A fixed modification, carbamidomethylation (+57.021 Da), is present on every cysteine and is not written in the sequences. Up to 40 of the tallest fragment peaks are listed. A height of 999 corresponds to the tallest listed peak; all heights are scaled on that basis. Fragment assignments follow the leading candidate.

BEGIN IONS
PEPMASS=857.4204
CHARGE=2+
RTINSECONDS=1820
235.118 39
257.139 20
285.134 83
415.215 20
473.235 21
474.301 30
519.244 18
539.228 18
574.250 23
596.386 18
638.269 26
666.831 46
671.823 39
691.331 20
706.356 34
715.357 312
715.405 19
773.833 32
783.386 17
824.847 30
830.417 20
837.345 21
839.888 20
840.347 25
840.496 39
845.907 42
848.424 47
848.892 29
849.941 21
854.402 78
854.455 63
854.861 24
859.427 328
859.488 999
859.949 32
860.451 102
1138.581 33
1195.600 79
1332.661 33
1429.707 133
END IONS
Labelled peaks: 257.139 (a2), 285.134 (b2), 474.301 (y4), 519.244 (b4), 666.831 (y12^2), 706.356 (y13-H2O^2), 715.357 (y13^2), 848.424 (precursor-H2O^2), 848.892 (precursor-NH3^2), 1138.581 (y10), 1195.600 (y11), 1332.661 (y12), 1429.707 (y13)
Possible identities:
1. FHPHGDTAVYDSLVR (0.90)
PTMs: none
Mass error: -0.5 ppm
Matched intensity: 30%

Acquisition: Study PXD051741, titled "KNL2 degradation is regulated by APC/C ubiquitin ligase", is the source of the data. The sample under study is from Arabidopsis thaliana. The sample: extract: IgG bead affinity purification, in-gel tryptic digest. Enzyme used for proteolysis: trypsin. For these measurements the instrument was maXis.